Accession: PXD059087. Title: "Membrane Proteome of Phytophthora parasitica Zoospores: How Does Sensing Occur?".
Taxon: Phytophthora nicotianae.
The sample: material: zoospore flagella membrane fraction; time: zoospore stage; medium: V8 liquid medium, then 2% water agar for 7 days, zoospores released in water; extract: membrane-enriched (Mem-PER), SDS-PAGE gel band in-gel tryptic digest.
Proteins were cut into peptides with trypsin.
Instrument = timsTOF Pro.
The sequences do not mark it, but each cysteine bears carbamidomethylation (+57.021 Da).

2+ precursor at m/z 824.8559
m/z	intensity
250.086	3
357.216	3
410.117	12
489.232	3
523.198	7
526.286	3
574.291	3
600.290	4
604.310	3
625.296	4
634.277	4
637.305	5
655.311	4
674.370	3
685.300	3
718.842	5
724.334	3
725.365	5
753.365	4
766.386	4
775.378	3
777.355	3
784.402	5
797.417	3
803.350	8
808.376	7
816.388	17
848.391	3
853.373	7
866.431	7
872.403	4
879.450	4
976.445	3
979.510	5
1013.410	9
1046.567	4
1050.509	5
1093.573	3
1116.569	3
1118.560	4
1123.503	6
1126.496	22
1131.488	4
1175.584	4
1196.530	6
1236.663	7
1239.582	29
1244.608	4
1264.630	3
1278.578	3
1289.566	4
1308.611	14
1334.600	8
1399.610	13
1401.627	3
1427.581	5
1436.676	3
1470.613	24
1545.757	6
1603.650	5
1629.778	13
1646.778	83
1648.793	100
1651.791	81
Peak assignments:
y2 +AC 250.086
y3 +C 410.117
y4 +L 523.198
b3 +KLD 357.216
b6 +GM(+15.99)Y 724.334
b7 +E 853.373
b8 +C 1013.410
b9 +I 1126.496
b10 +L 1239.582
b11 +C 1399.610
b10-CH4SO 1175.584
Candidate peptides:
* KLDGM(+15.99)YECILCAC (almost certain, 99%)
PTMs: oxidation on M5; Theoretical neutral mass: 1647.6765 Da; Explained intensity: 17%; Cleavages seen: 7 of 12; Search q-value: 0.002; Precursor neutral mass: 1647.697 Da; Order not fixed by the main ion series: K1-D3, G4-Y6, A12-C13